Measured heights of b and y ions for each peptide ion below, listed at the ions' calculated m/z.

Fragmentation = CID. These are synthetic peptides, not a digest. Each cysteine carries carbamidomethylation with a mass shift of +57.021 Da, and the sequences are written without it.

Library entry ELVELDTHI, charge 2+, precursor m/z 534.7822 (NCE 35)
BEGIN PEAKS
1) 243.134=12 "b2"
2) 269.161=5 "y2"
3) 342.202=12 "b3"
4) 364.185=4 "y6(2+)"
5) 370.208=16 "y3"
6) 413.719=39 "y7(2+)"
7) 469.235=40 "b8(2+)"
8) 470.261=4 "y8(2+)"
9) 471.245=8 "b4"
10) 485.235=100 "y4"
11) 584.329=7 "b5"
12) 598.320=68 "y5"
13) 699.356=3 "b6"
14) 727.362=78 "y6"
15) 800.404=3 "b7"
16) 826.430=28 "y7"
17) 937.463=6 "b8"
18) 939.515=1 "y8"
END PEAKS

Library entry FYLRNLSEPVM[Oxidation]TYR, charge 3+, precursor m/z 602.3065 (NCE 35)
BEGIN PEAKS
1) 175.119=1 "y1"
2) 311.139=5 "b2"
3) 338.182=2 "y2"
4) 343.171=2 "y5(2+)"
5) 391.697=100 "y6(2+)"
6) 404.229=4 "b6(2+)"
7) 424.223=2 "b3"
8) 439.230=9 "y3"
9) 447.745=7 "b7(2+)"
10) 456.218=6 "y7(2+)"
11) 499.734=3 "y8(2+)"
12) 512.267=34 "b8(2+)"
13) 556.276=1 "y9(2+)"
14) 560.793=7 "b9(2+)"
15) 580.324=4 "b4"
16) 586.265=19 "y4"
17) 610.327=2 "b10(2+)"
18) 683.845=3 "b11(2+)"
19) 685.334=7 "y5"
20) 691.348=3 "y11(2+)"
21) 694.367=2 "b5"
22) 734.369=2 "b12(2+)"
23) 747.890=28 "y12(2+)"
24) 782.387=56 "y6"
25) 807.451=8 "b6"
26) 829.422=3 "y13(2+)"
27) 894.483=9 "b7"
28) 911.429=8 "y7"
29) 998.461=3 "y8"
30) 1023.526=37 "b8"
END PEAKS

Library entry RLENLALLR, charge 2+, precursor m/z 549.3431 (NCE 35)
BEGIN PEAKS
1) 175.119=37 "y1"
2) 270.192=6 "b2"
3) 288.203=8 "y2"
4) 313.685=2 "b5(2+)"
5) 349.203=4 "b6(2+)"
6) 399.235=31 "b3"
7) 401.287=6 "y3"
8) 472.324=12 "y4"
9) 513.278=16 "b4"
10) 585.408=12 "y5"
11) 626.362=20 "b5"
12) 697.399=57 "b6"
13) 699.451=57 "y6"
14) 810.483=100 "b7"
15) 828.494=37 "y7"
16) 923.567=88 "b8"
17) 941.578=53 "y8"
END PEAKS

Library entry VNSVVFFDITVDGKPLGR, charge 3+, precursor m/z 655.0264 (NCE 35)
BEGIN PEAKS
1) 214.119=5 "b2"
2) 301.151=3 "b3"
3) 400.219=4 "b4"
4) 442.277=3 "y4"
5) 499.287=3 "b5"
6) 528.314=3 "y10(2+)"
7) 570.372=5 "y5"
8) 585.828=5 "y11(2+)"
9) 627.394=3 "y6"
10) 646.356=5 "b6"
11) 659.362=2 "y12(2+)"
12) 732.896=57 "y13(2+)"
13) 742.421=2 "y7"
14) 782.430=100 "y14(2+)"
15) 831.964=29 "y15(2+)"
16) 841.489=2 "y8"
17) 866.469=23 "b16(2+)"
18) 875.480=82 "y16(2+)"
19) 932.502=11 "y17(2+)"
END PEAKS

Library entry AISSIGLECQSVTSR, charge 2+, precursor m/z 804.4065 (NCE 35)
BEGIN PEAKS
1) 262.151=4 "y2"
2) 359.193=4 "b4"
3) 363.199=17 "y3"
4) 419.198=1 "y7(2+)"
5) 462.267=5 "y4"
6) 472.277=8 "b5"
7) 483.719=3 "y8(2+)"
8) 529.298=4 "b6"
9) 540.261=3 "y9(2+)"
10) 549.299=16 "y5"
11) 568.772=2 "y10(2+)"
12) 625.314=10 "y11(2+)"
13) 642.382=7 "b7"
14) 668.830=21 "y12(2+)"
15) 677.358=7 "y6"
16) 712.346=46 "y13(2+)"
17) 768.888=11 "y14(2+)"
18) 771.425=23 "b8"
19) 837.388=33 "y7"
20) 931.455=3 "b9"
21) 966.431=43 "y8"
22) 1059.514=6 "b10"
23) 1079.515=18 "y9"
24) 1136.536=100 "y10"
25) 1146.546=4 "b11"
26) 1245.614=12 "b12"
27) 1249.620=7 "y11"
28) 1336.653=5 "y12"
29) 1346.662=4 "b13"
30) 1423.685=3 "y13"
31) 1433.694=2 "b14"
END PEAKS

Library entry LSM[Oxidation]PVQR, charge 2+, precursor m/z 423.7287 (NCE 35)
BEGIN PEAKS
1) 175.119=3 "y1"
2) 201.123=7 "b2"
3) 303.178=4 "y2"
4) 323.671=54 "y5(2+)"
5) 348.159=12 "b3"
6) 367.187=15 "y6(2+)"
7) 402.246=2 "y3"
8) 499.299=100 "y4"
9) 544.280=2 "b5"
10) 646.334=23 "y5"
11) 672.339=2 "b6"
12) 733.366=8 "y6"
END PEAKS

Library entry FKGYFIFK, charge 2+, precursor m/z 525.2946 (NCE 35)
BEGIN PEAKS
1) 276.171=20 "b2"
2) 277.670=2 "y4(2+)"
3) 294.181=4 "y2"
4) 407.265=2 "y3"
5) 452.242=19 "b7(2+)"
6) 496.255=2 "b4"
7) 554.334=4 "y4"
8) 643.324=1 "b5"
9) 717.397=4 "y5"
10) 756.408=6 "b6"
11) 774.419=100 "y6"
12) 902.513=2 "y7"
13) 903.476=7 "b7"
END PEAKS

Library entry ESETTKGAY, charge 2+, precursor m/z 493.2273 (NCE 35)
BEGIN PEAKS
1) 182.081=100 "y1"
2) 217.082=5 "b2"
3) 253.118=15 "y2"
4) 310.140=29 "y3"
5) 320.669=3 "y6(2+)"
6) 338.661=7 "b6(2+)"
7) 346.124=8 "b3"
8) 385.190=8 "y7(2+)"
9) 402.690=17 "b8(2+)"
10) 428.706=39 "y8(2+)"
11) 438.235=59 "y4"
12) 447.172=10 "b4"
13) 539.282=66 "y5"
14) 548.220=2 "b5"
15) 640.330=49 "y6"
16) 676.315=5 "b6"
17) 769.373=20 "y7"
18) 804.373=20 "b8"
END PEAKS

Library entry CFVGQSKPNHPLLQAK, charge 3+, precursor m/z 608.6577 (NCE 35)
BEGIN PEAKS
1) 218.150=2 "y2"
2) 308.106=18 "b2"
3) 335.218=8 "y6(2+)"
4) 346.208=1 "y3"
5) 403.748=5 "y7(2+)"
6) 404.195=2 "b7(2+)"
7) 407.175=20 "b3"
8) 452.721=1 "b8(2+)"
9) 459.293=6 "y4"
10) 460.769=1 "y8(2+)"
11) 464.196=2 "b4"
12) 509.742=12 "b9(2+)"
13) 572.377=7 "y5"
14) 573.343=11 "y10(2+)"
15) 578.272=17 "b10(2+)"
16) 592.255=6 "b5"
17) 616.859=5 "y11(2+)"
18) 669.429=26 "y6"
19) 679.287=2 "b6"
20) 680.888=6 "y12(2+)"
21) 683.340=2 "b12(2+)"
22) 709.399=95 "y13(2+)"
23) 739.882=2 "b13(2+)"
24) 758.933=100 "y14(2+)"
25) 803.912=6 "b14(2+)"
26) 806.488=3 "y7"
27) 807.382=2 "b7"
28) 832.468=6 "y15(2+)"
29) 839.430=8 "b15(2+)"
30) 1017.584=9 "y9"
31) 1018.477=6 "b9"
32) 1155.536=3 "b10"
END PEAKS

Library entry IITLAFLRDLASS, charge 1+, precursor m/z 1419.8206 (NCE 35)
BEGIN PEAKS
1) 512.344=3 "b5"
2) 648.331=4 "y6"
3) 659.413=10 "b6"
4) 761.415=6 "y7"
5) 772.497=6 "b7"
6) 908.484=7 "y8"
7) 928.598=34 "b8"
8) 979.521=13 "y9"
9) 1043.625=100 "b9"
10) 1092.605=12 "y10"
11) 1156.709=10 "b10"
12) 1193.652=6 "y11"
13) 1227.746=20 "b11"
14) 1306.737=2 "y12"
15) 1314.778=66 "b12"
END PEAKS

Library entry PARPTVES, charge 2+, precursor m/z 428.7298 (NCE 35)
BEGIN PEAKS
1) 169.097=2 "b2"
2) 235.092=4 "y2"
3) 311.687=4 "b6(2+)"
4) 325.198=8 "b3"
5) 376.208=100 "b7(2+)"
6) 422.251=18 "b4"
7) 523.299=2 "b5"
8) 532.261=6 "y5"
9) 622.367=17 "b6"
10) 688.362=4 "y6"
11) 751.410=17 "b7"
END PEAKS